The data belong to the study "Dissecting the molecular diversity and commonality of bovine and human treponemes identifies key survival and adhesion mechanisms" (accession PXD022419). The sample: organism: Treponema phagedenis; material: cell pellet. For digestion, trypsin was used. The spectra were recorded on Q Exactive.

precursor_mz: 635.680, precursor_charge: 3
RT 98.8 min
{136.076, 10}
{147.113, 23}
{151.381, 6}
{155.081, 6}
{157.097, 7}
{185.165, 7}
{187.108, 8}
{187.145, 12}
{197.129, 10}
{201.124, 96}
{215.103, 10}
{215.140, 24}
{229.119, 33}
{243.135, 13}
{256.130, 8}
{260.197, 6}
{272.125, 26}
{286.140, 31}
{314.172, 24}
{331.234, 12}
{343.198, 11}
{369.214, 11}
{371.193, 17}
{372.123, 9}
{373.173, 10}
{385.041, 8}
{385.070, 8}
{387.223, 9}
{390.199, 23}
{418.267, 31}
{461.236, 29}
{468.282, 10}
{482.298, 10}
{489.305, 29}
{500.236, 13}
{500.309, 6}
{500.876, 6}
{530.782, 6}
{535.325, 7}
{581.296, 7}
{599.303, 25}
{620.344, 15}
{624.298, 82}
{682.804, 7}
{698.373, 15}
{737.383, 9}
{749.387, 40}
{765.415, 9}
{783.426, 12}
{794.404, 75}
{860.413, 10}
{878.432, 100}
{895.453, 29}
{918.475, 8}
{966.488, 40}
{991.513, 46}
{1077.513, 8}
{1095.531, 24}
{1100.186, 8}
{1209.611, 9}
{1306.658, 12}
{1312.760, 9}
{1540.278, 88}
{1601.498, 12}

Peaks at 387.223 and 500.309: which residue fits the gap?
It works out to 113.086, which fits leucine or isoleucine (L/I) (residue mass 113.084).

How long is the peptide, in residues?
Its length is 18 residues.

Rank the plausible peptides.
{"ITATIVDSLIEEMASALK": "99%"}

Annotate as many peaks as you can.
878.432 -> y8, 201.124 -> y4-NH3++, 991.513 -> y9, 749.387 -> y7, 418.267 -> y4, 489.305 -> y5, 215.140 -> b2, 147.113 -> y1, 620.344 -> y6, 187.145 -> a2, 1306.658 -> y12, 783.426 -> b8-H2O, 331.234 -> y3, 369.214 -> b4-H2O, 343.198 -> int. ASAL, 482.298 -> b5-H2O, 197.129 -> b2-H2O, 860.413 -> y8-H2O, 387.223 -> b4, 260.197 -> y2, 500.309 -> b5
Likely interfering peptide: DLGVDVVIEATGIYANEK, 3+, precursor 636.00. Ions: 229.119 -> b2, 286.140 -> b3, 390.199 -> y3, 461.236 -> y4, 500.236 -> b5, 599.303 -> b6, 624.298 -> y5, 698.373 -> b7, 737.383 -> y6, 794.404 -> y7, 895.453 -> y8, 966.488 -> y9, 1095.531 -> y10